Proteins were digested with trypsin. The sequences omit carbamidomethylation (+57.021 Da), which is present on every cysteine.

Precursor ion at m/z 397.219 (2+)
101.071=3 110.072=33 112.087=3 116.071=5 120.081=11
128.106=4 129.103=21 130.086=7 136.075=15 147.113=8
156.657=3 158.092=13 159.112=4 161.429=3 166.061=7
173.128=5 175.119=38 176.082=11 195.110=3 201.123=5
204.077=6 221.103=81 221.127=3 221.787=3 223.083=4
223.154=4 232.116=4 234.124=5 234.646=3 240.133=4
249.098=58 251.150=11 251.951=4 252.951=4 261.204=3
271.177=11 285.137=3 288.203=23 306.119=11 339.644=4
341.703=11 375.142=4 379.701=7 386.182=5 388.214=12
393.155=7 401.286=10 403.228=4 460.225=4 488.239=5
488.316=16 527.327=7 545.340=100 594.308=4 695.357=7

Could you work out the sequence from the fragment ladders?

The precursor appears at m/z 397.219 with charge 2+; its neutral mass is 792.423 Da.

Starting from water plus a proton (19.018), the y series reads from the C-terminus:
y1 175.119: +156.101 = R
y2 288.203: +113.084 = L/I
y3 401.286: +113.083 = L/I
y4 488.316: +87.030 = S
y5 545.340: +57.024 = G
Remaining mass between the last y ion and MH+: 248.09 = maybe M(+15.99) + T; order not shown

The b ladder begins at 1.007 (a proton) and is read from the N-terminus:
b2 249.098: +248.091 = maybe M(+15.99) + T; order not shown
b3 306.119: +57.021 = G
b4 393.155: +87.036 = S
Gap between the last b ion and the whole peptide (MH+, less water): 382.27 = an unread stretch

Together the steps give (248.091 Da)GSLLR, with each open stretch written as its mass. Any L could be I.

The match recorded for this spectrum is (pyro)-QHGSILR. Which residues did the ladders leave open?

Gap 248.091 -> (pyro)-QH (248.091)
Calculated mass 792.424 Da; observed 792.423 Da.

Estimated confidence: very strong, 99%
Interpreted peaks:
545.340: y5
221.103: a2
249.098: b2
175.119: y1
110.072: imm(H)
288.203: y2
488.316: y4
158.092: y1-NH3
388.214: p-H2O++
306.119: b3
341.703: y6++
271.177: y2-NH3
401.286: y3
527.327: y5-H2O
393.155: b4
173.128: internal-SI-CO
201.123: internal-SI
375.142: b4-H2O
112.087: imm(R-NH3)
101.071: imm(Q)